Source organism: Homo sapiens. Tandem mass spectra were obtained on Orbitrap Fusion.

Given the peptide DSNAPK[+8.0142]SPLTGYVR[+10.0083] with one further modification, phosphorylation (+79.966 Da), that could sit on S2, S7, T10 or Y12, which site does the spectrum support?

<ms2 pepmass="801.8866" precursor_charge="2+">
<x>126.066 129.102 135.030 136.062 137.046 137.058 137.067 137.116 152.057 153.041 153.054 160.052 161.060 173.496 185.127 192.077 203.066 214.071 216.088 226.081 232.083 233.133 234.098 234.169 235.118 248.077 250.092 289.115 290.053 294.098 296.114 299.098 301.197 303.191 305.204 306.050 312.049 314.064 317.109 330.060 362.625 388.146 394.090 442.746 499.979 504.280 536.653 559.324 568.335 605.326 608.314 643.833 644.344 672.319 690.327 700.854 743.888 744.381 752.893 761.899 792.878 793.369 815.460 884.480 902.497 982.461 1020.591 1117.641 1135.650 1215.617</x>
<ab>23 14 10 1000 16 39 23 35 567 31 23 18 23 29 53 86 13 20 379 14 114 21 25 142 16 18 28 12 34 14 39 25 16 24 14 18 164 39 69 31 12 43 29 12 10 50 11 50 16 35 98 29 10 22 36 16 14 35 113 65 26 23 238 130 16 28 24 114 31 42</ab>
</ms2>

It sits on S7: DSNAPK[+8.0142]S[+79.9663]PLTGYVR[+10.0083]. Supporting ion data: y5 at 605.326 and y7 at 815.460. Fit: S7, not T10. The assignment to S7 agrees with b3 at 317.109, b4 at 388.146 and y10²⁺ at 608.314, while the assignment to S2 does not. Agreement with y4 at 504.280, y5 at 605.326 and y7 at 815.460 is found for S7 but not for Y12.

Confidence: near certain
Fragment matches:
185.127 y1
203.066 b2
289.115 a3
299.098 b3-H2O
305.204 internal APK[+8.0142]
317.109 b3
388.146 b4
442.746 y8-H3PO4²⁺
504.280 y4
559.324 y10-H3PO4²⁺
605.326 y5
608.314 y10²⁺
643.833 y11²⁺
644.344 y11²⁺ M+1
690.327 b7-H3PO4
700.854 y12²⁺
752.893 prec-H3PO4²⁺
792.878 prec-H2O²⁺
793.369 prec-NH3²⁺
815.460 y7
884.480 y8-H3PO4
982.461 y8
1020.591 y9-H3PO4
1117.641 y10-H3PO4
1215.617 y10